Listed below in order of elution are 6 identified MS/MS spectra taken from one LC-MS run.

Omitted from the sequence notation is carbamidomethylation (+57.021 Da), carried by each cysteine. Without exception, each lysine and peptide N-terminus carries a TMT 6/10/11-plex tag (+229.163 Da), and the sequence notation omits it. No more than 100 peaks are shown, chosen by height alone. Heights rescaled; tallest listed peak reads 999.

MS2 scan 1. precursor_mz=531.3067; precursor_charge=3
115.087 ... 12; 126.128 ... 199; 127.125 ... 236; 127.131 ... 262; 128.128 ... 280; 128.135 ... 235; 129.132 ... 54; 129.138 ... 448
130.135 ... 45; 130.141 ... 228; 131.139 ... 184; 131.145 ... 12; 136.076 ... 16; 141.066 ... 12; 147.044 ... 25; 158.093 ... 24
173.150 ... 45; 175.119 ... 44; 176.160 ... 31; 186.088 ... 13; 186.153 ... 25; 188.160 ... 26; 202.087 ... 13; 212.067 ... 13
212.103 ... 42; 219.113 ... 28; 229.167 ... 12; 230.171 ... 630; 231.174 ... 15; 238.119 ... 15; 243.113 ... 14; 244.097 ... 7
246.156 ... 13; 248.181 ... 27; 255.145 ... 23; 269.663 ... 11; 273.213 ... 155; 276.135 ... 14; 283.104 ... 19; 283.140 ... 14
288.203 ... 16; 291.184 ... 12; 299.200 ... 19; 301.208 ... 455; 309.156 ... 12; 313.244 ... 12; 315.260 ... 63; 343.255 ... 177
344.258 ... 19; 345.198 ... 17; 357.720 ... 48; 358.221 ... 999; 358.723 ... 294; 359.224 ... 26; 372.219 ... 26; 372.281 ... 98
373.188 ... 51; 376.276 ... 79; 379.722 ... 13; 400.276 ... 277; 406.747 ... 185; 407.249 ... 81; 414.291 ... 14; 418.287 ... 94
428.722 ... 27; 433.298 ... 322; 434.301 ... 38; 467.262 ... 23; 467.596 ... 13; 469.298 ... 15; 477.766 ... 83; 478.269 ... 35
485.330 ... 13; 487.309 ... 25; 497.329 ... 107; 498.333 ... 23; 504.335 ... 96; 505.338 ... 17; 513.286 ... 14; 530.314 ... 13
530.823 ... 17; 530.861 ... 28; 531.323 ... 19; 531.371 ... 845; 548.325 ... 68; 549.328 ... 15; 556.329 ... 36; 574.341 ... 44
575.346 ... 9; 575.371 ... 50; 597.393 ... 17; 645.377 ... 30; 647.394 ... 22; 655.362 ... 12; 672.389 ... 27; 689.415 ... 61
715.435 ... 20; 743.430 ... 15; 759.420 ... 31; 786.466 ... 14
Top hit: LGSSANNAVDGK isolated at M+1
Assignment confidence: fairly confident, 90%
Calculated monoisotopic mass: 1589.8779 Da
Labelled peaks: 126.128 reporter, 127.125 reporter, 127.131 reporter, 128.128 reporter, 128.135 reporter, 129.132 reporter, 129.138 reporter, 130.135 reporter, 130.141 reporter, 131.139 reporter, 131.145 reporter, 230.171 tag ion, 231.174 tag ion M+1, 315.260 a1, 343.255 b1, 344.258 b1 M+1, 372.281 a2, 376.276 y1, 400.276 b2, 433.298 y2, 434.301 y2 M+1, 469.298 b3-H2O, 487.309 b3, 530.314 y3-H2O, 548.325 y3, 549.328 y3 M+1, 556.329 b4-H2O, 574.341 b4, 575.346 b4 M+1, 645.377 b5, 647.394 y4, 759.420 b6

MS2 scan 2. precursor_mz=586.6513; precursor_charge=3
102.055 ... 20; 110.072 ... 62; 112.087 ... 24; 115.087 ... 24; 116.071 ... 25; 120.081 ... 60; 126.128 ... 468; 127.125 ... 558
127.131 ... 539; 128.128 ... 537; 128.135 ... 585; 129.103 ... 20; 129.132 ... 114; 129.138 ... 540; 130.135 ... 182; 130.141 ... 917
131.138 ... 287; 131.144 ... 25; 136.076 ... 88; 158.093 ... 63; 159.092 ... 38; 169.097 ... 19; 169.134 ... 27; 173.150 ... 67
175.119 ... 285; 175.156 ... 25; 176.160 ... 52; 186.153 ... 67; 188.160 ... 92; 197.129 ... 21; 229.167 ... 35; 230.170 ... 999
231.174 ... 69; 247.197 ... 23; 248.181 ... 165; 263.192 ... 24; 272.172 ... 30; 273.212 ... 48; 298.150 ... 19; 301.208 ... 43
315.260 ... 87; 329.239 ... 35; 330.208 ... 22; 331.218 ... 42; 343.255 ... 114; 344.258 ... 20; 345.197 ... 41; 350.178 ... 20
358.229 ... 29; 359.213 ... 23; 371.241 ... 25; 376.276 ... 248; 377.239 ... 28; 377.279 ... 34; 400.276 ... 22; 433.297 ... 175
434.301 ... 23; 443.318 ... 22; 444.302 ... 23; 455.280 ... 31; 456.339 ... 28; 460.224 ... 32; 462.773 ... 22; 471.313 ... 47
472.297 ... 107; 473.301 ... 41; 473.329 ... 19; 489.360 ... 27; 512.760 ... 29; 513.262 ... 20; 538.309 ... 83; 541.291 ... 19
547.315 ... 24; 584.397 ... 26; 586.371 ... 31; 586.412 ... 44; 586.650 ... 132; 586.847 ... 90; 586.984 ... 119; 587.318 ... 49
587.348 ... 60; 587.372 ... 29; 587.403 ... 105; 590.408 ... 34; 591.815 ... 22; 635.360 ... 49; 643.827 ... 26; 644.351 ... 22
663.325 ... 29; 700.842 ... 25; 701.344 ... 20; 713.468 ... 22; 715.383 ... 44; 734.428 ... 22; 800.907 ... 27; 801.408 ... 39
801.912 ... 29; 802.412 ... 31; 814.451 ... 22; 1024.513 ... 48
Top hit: IEYVPVEEDGK and a sodium ion in place of a proton (+21.982 Da), position not fixed by the fragments
Assignment confidence: fairly confident, 90%
Labelled peaks: 102.055 imm(E), 126.128 reporter, 127.125 reporter, 127.131 reporter, 128.128 reporter, 128.135 reporter, 129.132 reporter, 129.138 reporter, 130.135 reporter, 130.141 reporter, 131.138 reporter, 131.144 reporter, 136.076 imm(Y), 230.170 tag ion, 231.174 tag ion M+1, 315.260 a1, 343.255 b1, 344.258 b1 M+1, 350.178 y4^2, 376.276 y1, 377.279 y1 M+1, 433.297 y2, 434.301 y2 M+1, 444.302 a2, 472.297 b2, 473.301 b2 M+1, 512.760 y7^2, 513.262 y7^2 M+1, 586.650 parent^3, 586.984 parent^3 M+1, 587.318 parent^3 M+2, 635.360 b3, 643.827 y9^2, 734.428 b4, 1024.513 y7

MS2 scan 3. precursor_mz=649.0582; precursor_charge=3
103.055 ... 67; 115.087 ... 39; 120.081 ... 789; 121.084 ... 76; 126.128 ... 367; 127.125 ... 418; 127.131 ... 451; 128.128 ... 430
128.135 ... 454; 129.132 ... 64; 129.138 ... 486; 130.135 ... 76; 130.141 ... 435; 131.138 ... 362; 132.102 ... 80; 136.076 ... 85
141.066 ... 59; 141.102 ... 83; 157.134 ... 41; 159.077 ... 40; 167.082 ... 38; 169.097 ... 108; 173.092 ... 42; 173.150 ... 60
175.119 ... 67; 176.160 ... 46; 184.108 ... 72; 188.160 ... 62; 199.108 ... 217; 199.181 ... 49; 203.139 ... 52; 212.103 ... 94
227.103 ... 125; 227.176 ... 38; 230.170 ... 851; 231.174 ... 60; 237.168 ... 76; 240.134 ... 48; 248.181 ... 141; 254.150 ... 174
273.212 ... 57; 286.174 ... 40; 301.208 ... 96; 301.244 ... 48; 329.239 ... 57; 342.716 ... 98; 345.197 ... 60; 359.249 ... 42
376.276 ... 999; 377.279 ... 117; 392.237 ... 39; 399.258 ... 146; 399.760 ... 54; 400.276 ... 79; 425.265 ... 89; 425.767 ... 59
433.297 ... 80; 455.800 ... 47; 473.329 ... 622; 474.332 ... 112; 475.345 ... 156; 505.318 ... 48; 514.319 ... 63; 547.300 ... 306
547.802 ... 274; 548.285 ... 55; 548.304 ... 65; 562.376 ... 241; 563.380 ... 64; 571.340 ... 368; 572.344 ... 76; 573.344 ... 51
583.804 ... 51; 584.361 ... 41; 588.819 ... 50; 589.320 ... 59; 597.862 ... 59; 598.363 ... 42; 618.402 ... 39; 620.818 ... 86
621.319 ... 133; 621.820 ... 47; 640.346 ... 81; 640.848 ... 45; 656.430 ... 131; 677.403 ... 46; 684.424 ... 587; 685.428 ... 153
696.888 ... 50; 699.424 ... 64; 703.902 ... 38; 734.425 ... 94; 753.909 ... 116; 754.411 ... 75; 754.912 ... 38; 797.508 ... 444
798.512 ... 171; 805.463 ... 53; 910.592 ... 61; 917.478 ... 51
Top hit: AVNGLLLGTAAGDSVK isolated at M+1
Assignment confidence: confident, 99%
Calculated monoisotopic mass: 1943.1457 Da
Species: Emiliania huxleyi
Labelled peaks: 126.128 reporter, 127.125 reporter, 127.131 reporter, 128.128 reporter, 128.135 reporter, 129.132 reporter, 129.138 reporter, 130.135 reporter, 130.141 reporter, 131.138 reporter, 230.170 tag ion, 231.174 tag ion M+1, 273.212 a1, 301.208 b1, 359.249 y1-NH3, 376.276 y1, 377.279 y1 M+1, 400.276 b2, 475.345 y2, 514.319 b3, 562.376 y3, 563.380 y3 M+1, 571.340 b4, 572.344 b4 M+1, 573.344 b4 M+2, 656.430 a5, 677.403 y4, 684.424 b5, 685.428 b5 M+1, 734.425 y5, 797.508 b6, 798.512 b6 M+1, 805.463 y6, 910.592 b7

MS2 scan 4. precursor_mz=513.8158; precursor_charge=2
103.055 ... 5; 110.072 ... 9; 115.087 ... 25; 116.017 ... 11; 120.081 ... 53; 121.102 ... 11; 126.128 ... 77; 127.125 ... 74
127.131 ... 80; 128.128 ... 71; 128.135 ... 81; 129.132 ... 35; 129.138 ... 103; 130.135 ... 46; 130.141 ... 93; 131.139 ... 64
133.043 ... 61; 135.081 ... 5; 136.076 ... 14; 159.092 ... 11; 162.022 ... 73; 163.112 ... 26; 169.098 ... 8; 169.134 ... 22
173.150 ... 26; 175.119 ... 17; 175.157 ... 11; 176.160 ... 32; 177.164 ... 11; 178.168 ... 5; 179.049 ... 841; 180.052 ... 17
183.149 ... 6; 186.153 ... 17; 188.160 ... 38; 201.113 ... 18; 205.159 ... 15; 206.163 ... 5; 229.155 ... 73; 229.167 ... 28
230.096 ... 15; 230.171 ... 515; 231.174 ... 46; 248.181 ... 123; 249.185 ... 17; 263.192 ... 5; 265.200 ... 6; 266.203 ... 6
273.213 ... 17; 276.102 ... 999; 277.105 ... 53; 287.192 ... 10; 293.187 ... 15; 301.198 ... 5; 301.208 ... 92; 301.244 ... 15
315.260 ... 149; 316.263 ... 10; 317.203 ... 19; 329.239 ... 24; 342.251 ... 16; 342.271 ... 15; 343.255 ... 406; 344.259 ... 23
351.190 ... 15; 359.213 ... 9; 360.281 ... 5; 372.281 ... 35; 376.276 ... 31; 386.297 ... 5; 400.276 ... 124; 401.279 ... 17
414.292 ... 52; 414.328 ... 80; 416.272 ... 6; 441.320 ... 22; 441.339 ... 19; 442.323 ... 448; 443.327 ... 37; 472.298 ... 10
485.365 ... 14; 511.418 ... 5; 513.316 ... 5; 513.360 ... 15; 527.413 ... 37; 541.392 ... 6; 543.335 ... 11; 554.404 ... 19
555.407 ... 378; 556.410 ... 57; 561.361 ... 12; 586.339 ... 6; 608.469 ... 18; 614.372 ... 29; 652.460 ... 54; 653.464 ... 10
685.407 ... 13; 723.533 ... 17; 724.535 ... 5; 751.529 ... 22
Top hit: LVLPVPC
Assignment confidence: fairly confident, 95%
Calculated monoisotopic mass: 1025.6146 Da
Species: Emiliania huxleyi
Labelled peaks: 126.128 reporter, 127.125 reporter, 127.131 reporter, 128.128 reporter, 128.135 reporter, 129.132 reporter, 129.138 reporter, 130.135 reporter, 130.141 reporter, 131.139 reporter, 133.043 imm(C(cam)), 179.049 y1, 180.052 y1 M+1, 230.171 tag ion, 231.174 tag ion M+1, 276.102 y2, 277.105 y2 M+1, 315.260 a1, 316.263 a1 M+1, 343.255 b1, 344.259 b1 M+1, 414.328 a2, 442.323 b2, 443.327 b2 M+1, 527.413 a3, 555.407 b3, 556.410 b3 M+1, 652.460 b4, 653.464 b4 M+1, 723.533 a5, 724.535 a5 M+1, 751.529 b5

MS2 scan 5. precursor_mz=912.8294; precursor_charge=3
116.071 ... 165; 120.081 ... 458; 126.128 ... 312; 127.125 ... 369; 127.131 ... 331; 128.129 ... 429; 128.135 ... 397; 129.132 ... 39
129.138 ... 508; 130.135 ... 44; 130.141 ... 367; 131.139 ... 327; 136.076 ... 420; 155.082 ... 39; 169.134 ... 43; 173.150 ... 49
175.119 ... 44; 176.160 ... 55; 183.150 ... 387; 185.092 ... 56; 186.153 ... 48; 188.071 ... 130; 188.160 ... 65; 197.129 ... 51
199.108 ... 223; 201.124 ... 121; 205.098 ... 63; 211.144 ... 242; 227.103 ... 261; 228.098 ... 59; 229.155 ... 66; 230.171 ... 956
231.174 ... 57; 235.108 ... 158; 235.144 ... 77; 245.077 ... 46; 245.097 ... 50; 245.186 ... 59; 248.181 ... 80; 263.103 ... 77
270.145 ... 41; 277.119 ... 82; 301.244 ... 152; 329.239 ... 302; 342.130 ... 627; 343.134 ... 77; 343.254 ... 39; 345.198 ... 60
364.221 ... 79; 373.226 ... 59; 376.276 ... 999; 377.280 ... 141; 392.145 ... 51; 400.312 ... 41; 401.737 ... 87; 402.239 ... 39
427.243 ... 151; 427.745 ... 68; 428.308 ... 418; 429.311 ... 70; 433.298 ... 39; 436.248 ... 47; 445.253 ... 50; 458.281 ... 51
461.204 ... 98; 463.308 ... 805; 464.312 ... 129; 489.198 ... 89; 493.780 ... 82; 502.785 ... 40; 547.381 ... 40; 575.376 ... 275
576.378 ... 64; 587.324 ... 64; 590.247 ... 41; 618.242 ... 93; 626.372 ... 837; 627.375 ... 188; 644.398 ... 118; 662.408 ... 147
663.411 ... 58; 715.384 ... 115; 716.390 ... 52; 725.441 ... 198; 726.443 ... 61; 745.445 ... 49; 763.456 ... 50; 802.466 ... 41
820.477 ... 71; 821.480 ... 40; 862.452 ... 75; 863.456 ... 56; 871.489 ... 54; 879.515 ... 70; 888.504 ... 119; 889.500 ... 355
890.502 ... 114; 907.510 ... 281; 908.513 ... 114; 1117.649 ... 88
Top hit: VVFSTGSPLLPEDFEYVYSK isolated at M+1
Assignment confidence: confident, 99%
Calculated monoisotopic mass: 2734.4511 Da
Species: Emiliania huxleyi
Labelled peaks: 120.081 imm(F), 126.128 reporter, 127.125 reporter, 127.131 reporter, 128.129 reporter, 128.135 reporter, 129.132 reporter, 129.138 reporter, 130.135 reporter, 130.141 reporter, 131.139 reporter, 136.076 imm(Y), 183.150 int. PL-CO, 185.092 int. SP, 199.108 int. PE-CO, 211.144 int. PL, 227.103 int. PE, 230.171 tag ion, 231.174 tag ion M+1, 235.108 int. FS, 245.077 int. ED, 263.103 int. DF, 277.119 int. FE, 301.244 a1, 329.239 b1, 342.130 int. PED, 343.134 int. PED M+1, 376.276 y1, 377.280 y1 M+1, 392.145 int. EDF, 400.312 a2, 428.308 b2, 429.311 b2 M+1, 463.308 y2, 464.312 y2 M+1, 489.198 int. PEDF, 547.381 a3, 575.376 b3, 576.378 b3 M+1, 618.242 int. PEDFE, 626.372 y3, 627.375 y3 M+1, 644.398 b4-H2O, 662.408 b4, 663.411 b4 M+1, 725.441 y4, 726.443 y4 M+1, 745.445 b5-H2O, 763.456 b5, 802.466 b6-H2O, 820.477 b6, 821.480 b6 M+1, 879.515 a7, 888.504 y5, 889.500 b7-H2O, 890.502 b7-H2O M+1, 907.510 b7, 908.513 b7 M+1, 1117.649 b9

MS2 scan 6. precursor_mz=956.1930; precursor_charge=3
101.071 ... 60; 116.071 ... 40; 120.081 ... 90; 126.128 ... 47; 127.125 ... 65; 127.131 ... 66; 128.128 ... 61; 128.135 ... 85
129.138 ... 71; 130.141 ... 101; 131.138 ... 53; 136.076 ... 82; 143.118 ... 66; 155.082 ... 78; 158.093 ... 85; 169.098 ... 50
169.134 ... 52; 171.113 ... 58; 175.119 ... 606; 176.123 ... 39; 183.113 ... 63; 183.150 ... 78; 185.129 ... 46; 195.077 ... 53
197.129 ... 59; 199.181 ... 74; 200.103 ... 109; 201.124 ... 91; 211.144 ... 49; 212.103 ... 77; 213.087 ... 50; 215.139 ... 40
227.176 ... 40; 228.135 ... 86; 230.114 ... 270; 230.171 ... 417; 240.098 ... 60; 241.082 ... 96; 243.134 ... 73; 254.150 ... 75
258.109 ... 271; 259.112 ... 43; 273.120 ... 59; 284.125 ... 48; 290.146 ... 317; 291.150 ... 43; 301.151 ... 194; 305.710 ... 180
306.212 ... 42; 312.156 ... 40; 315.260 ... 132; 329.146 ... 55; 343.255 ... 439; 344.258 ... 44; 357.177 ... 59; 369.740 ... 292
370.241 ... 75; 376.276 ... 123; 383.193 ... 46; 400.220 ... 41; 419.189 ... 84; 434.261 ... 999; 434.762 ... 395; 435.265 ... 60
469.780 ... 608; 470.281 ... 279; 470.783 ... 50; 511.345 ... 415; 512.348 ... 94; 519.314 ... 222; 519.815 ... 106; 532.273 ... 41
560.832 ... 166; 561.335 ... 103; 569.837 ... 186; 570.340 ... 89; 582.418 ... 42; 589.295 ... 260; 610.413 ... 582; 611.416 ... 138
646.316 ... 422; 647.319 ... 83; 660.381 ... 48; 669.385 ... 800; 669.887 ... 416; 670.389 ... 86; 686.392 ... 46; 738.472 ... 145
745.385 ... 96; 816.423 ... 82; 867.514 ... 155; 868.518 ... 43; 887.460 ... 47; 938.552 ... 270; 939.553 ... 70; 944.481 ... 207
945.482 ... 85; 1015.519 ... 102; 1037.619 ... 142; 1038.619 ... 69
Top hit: IPAVQEAVTQALLESAAGAAVGGLEDR isolated at M+1
Assignment confidence: confident, 99%
Calculated monoisotopic mass: 2864.5446 Da
Species: Emiliania huxleyi
Labelled peaks: 101.071 imm(Q), 126.128 reporter, 127.125 reporter, 127.131 reporter, 128.128 reporter, 128.135 reporter, 129.138 reporter, 130.141 reporter, 131.138 reporter, 158.093 y1-NH3, 175.119 y1, 176.123 y1 M+1, 200.103 int. AAG, 212.103 int. SAA-H2O, 228.135 int. AVG, 230.114 int. SAA, 230.171 tag ion, 273.120 y2-NH3, 290.146 y2, 291.150 y2 M+1, 301.151 int. TQA, 315.260 a1, 329.146 int. QEA, 343.255 b1, 344.258 b1 M+1, 357.177 int. VQE, 400.220 int. AVTQ, 419.189 y3, 511.345 b3, 512.348 b3 M+1, 532.273 y4, 582.418 a4, 589.295 y5, 610.413 b4, 611.416 b4 M+1, 646.316 y6, 647.319 y6 M+1, 738.472 b5, 745.385 y7, 816.423 y8, 867.514 b6, 868.518 b6 M+1, 887.460 y9, 938.552 b7, 939.553 b7 M+1, 944.481 y10, 945.482 y10 M+1, 1015.519 y11, 1037.619 b8, 1038.619 b8 M+1

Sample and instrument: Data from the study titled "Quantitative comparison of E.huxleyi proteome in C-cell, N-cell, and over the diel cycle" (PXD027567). The sample was obtained from Emiliania huxleyi. Digestion protease: trypsin. Note that the data were acquired on Q Exactive HF with HCD fragmentation.